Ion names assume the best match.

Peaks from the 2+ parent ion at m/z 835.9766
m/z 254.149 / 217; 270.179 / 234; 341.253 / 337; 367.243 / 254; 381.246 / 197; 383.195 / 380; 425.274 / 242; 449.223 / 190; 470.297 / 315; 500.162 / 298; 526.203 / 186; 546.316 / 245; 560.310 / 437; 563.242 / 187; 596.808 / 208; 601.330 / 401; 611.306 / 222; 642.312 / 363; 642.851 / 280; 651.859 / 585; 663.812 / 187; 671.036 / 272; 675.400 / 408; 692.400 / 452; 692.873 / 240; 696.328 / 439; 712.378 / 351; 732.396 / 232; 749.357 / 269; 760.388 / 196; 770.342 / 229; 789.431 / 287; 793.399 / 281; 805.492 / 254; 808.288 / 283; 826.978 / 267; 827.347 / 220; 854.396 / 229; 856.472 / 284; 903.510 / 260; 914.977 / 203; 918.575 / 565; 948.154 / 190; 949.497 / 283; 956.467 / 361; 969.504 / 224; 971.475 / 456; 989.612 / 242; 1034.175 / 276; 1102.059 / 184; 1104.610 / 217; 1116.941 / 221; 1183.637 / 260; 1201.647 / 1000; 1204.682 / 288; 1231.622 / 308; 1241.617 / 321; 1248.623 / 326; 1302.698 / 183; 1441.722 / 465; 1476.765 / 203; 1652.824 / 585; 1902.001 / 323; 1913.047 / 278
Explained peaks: 789.431 (y6), 1104.610 (y9), 1201.647 (y10), 601.330 (y10++), 1302.698 (y11), 651.859 (y11++), 270.179 (b3), 470.297 (b5), 1183.637 (y10-H2O), 642.851 (y11-H2O++), 692.873 (y12-NH3++), 826.978 (precursor-H2O++)
Best match: VVAVTPTTLDLSWLR (more likely than not)
Measured neutral mass: 1669.939 Da

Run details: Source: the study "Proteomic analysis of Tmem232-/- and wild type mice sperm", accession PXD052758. Taxon: Mus musculus. The protease here was trypsin. Instrument of acquisition: timsTOF Pro. Fragments with a clear isotope pattern were recalculated as singly charged ions.